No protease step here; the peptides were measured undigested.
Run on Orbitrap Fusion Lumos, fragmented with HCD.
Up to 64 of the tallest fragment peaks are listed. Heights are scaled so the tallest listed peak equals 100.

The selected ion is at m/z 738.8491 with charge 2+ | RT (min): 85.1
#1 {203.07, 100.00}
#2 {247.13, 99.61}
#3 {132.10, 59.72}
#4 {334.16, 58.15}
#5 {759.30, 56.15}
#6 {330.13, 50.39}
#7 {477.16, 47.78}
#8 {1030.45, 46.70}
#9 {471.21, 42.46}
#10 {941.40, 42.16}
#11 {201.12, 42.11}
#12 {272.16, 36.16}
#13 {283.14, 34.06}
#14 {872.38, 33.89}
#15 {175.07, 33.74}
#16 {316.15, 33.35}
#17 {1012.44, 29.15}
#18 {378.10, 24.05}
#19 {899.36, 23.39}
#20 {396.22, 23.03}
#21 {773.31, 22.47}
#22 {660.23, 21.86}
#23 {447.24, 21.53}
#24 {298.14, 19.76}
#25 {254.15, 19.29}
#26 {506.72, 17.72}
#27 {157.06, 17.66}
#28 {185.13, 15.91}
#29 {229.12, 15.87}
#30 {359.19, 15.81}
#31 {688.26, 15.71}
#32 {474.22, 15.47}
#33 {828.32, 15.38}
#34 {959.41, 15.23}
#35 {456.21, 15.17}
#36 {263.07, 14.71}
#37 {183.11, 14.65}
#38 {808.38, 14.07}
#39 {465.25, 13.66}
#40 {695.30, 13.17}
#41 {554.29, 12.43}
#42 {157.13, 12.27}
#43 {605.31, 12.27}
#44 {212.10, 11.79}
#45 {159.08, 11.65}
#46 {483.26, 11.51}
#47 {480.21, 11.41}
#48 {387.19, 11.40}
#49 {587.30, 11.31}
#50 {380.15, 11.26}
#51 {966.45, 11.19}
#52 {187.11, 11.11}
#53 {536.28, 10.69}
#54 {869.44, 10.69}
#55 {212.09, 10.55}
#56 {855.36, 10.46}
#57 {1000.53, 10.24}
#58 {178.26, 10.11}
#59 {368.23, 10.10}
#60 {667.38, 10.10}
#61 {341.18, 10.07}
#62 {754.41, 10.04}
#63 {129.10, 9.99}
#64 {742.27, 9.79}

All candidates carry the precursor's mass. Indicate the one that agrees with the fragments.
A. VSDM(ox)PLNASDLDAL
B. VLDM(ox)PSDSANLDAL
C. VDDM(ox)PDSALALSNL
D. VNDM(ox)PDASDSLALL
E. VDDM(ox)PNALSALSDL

VDDM(ox)PNALSALSDL, listed as E. How many b and y ions match? 2 for A, 1 for B, 4 for C, 3 for D and 13 for E.

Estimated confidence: very strong, 99%
Interpreted peaks: 203.07 -> SD internal | 247.13 -> y2 | 132.10 -> y1 | 334.16 -> y3 | 759.30 -> b7 | 330.13 -> b3 | 477.16 -> b4 | 1030.45 -> b10 | 941.40 -> b9-H2O | 201.12 -> LS internal | 272.16 -> ALS internal | 283.14 -> PNA internal | 872.38 -> b8 | 175.07 -> SD-CO internal | 316.15 -> y3-H2O | 1012.44 -> b10-H2O | 378.10 -> DDM(ox) internal | 396.22 -> PNAL internal | 447.24 -> y4 | 254.15 -> ALS-H2O internal | 185.13 -> AL internal | 229.12 -> y2-H2O | 359.19 -> SALS internal | 688.26 -> b6 | 959.41 -> b9 | 263.07 -> DM(ox) internal | 183.11 -> LS-H2O internal | 808.38 -> b8-CH4SO | 695.30 -> b7-CH4SO | 554.29 -> PNALSA internal | 157.13 -> AL-CO internal | 605.31 -> y6 | 212.10 -> PN internal | 159.08 -> SA internal | 483.26 -> PNALS internal | 387.19 -> ALSD internal | 587.30 -> y6-H2O | 966.45 -> b10-CH4SO | 187.11 -> a2 | 855.36 -> b8-NH3 | 1000.53 -> y10 | 742.27 -> b7-NH3